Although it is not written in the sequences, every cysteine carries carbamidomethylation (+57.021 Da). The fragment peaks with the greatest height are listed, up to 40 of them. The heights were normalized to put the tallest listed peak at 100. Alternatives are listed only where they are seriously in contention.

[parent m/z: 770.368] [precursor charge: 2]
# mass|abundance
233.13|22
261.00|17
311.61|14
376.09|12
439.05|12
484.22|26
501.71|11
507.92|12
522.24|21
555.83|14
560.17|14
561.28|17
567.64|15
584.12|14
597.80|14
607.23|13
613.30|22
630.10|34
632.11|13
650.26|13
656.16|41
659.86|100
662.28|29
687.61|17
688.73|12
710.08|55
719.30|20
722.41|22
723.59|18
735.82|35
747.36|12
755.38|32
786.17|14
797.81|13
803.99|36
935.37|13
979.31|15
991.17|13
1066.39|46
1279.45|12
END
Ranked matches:
1. FINVSTTDTGNENK	probable
Modified residues: none | Elemental formula: C64H102N18O26 | Theoretical neutral mass: 1538.7213 Da | Intensity explained: 18% | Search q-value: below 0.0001 | Observed mass: 1538.721 Da | Residues whose order the peaks leave open: F1-V4, S5-K14
Annotation:
233.13  a2
261.00  y2 or b2
561.28  b5 or y5
662.28  y6 or b6
979.31  y9 or b9
1066.39  y10
1279.45  y12 or b12

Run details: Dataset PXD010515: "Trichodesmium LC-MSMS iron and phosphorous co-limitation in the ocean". The sample was sourced from Trichodesmium erythraeum IMS101. Experimental condition: strain: IMS101. enzyme=trypsin. Spectra were acquired on Orbitrap Fusion. Fragment masses are of low resolution, good to about 0.5 m/z.